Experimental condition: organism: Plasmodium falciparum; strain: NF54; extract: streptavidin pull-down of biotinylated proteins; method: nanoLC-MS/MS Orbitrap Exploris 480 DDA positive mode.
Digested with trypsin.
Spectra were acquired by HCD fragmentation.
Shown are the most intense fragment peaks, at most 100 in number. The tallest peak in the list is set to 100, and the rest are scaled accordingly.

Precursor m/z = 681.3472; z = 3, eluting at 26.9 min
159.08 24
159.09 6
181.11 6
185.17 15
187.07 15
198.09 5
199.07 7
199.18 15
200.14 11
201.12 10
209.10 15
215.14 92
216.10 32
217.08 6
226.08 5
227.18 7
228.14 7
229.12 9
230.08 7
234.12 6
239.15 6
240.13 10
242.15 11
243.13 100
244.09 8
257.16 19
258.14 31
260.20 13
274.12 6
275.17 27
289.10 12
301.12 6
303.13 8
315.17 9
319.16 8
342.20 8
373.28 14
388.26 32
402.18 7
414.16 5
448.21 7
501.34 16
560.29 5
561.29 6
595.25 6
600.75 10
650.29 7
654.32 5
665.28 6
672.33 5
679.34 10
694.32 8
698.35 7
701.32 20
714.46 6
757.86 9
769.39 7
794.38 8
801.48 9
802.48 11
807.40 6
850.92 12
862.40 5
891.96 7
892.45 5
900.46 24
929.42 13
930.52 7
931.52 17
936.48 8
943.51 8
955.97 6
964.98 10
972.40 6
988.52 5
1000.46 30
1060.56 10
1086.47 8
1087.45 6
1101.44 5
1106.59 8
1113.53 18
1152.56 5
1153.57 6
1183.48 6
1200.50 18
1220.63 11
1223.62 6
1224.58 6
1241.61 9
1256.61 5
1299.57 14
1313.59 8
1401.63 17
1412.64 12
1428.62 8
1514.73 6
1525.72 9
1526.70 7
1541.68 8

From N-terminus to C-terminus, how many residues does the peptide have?
The peptide is 17 residues long.

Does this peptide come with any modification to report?
The answer is no.

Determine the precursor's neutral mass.
2041.020 Da, which is the difference m/z − 1.00728 multiplied by 3.

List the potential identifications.
  IEVIDDHNYNDNVIIQK (99%)

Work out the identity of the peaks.
a2 (215.14) | b2 (243.13) | y2-H2O (257.16) | y2-NH3 (258.14) | y2 (275.17) | b3 (342.20) | y3 (388.26) | y4 (501.34) | y11++ (679.34) | y6 (714.46) | y13++ (794.38) | y14++ (850.92) | y15++ (900.46) | y8 (943.51) | y16-H2O++ (955.97) | y16++ (964.98) | y9 (1106.59) | y10 (1220.63) | b13 (1541.68)
Likely co-fragmented peptide: TNSQVIC[+57.0215]QIAC[+57.0215]AHIEGDK [z=3] - b2 (216.10) | b3 (303.13) | y3 (319.16) | y4 (448.21) | y5 (561.29) | y6 (698.35) | y7 (769.39) | y8 (929.42) | y9 (1000.46) | y10 (1113.53) | y12 (1401.63)